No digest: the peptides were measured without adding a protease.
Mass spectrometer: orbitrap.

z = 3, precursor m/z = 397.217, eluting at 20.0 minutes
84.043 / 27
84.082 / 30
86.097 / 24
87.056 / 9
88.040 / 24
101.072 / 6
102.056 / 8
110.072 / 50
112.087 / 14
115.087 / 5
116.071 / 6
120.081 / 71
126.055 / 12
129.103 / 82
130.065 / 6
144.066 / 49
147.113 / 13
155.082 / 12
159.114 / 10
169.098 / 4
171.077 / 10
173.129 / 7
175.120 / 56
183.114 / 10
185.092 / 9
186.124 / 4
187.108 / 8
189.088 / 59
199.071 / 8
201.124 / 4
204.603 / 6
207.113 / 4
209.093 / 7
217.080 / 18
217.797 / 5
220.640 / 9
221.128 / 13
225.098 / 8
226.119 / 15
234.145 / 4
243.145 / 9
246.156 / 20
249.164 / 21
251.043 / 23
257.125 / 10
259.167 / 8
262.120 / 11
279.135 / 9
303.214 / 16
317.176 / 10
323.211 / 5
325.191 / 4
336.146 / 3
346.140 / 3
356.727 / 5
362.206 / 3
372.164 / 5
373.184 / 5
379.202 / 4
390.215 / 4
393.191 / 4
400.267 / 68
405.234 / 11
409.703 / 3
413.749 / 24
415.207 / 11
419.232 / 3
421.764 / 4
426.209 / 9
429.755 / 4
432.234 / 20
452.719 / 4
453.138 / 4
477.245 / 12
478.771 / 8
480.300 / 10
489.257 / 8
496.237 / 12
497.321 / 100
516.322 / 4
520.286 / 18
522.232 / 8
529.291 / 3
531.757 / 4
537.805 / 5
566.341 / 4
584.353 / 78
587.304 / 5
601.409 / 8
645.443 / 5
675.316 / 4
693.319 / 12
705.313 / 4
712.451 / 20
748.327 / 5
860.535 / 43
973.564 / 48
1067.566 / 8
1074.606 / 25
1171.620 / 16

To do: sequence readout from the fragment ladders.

Precursor neutral mass is 1188.629 Da (m/z 397.217, charge state 3+).

y-ion ladder, read starting at the C-terminus, from H2O plus a proton (19.018):
y1 175.120: +156.102 = R
y2 303.214: +128.094 = K
y3 400.267: +97.053 = P
y4 497.321: +97.054 = P
y5 584.353: +87.032 = S
y6 712.451: +128.098 = K
y8 973.564: +261.113 = tentatively F + N, order unknown
y9 1074.606: +101.042 = T
The gap from the last y ion to the whole peptide (MH+) is 115.03, which corresponds to D

b series | from N-terminus | start H+ (1.007):
b2 217.080: +216.073 = tentatively D + T, or E + S, order unknown
b? 693.319: +476.239 = a gap (residues unknown)

The steps fix DT<gap 261.113>KSPPKR, where a mass stands for residues that they leave open.

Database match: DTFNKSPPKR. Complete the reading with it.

261.113: FN, 261.111 by calculation
Total: 1188.625 Da calculated, 1188.629 Da from the precursor.

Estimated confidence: very strong, 99%
Matched peaks: 175.120 = y1, 303.214 = y2, 400.267 = y3, 497.321 = y4, 249.164 = y4++, 584.353 = y5, 712.451 = y6, 356.727 = y6++, 413.749 = y7++, 973.564 = y8, 325.191 = y8+++, 1074.606 = y9, 537.805 = y9++, 217.080 = b2, 693.319 = b6, 480.300 = y4-NH3, 566.341 = y5-H2O, 405.234 = y7-NH3++, 478.771 = y8-NH3++, 529.291 = y9-NH3++, 199.071 = b2-H2O, 346.140 = b3-H2O, 675.316 = b6-H2O, 88.040 = a1, 189.088 = a2, 185.092 = SP internal, 243.145 = NK internal, 262.120 = FN internal, 323.211 = PPK internal, 390.215 = FNK internal, 477.245 = FNKS internal, 84.082 = imm(K-NH3), 87.056 = imm(N), 112.087 = imm(R-NH3), 120.081 = imm(F)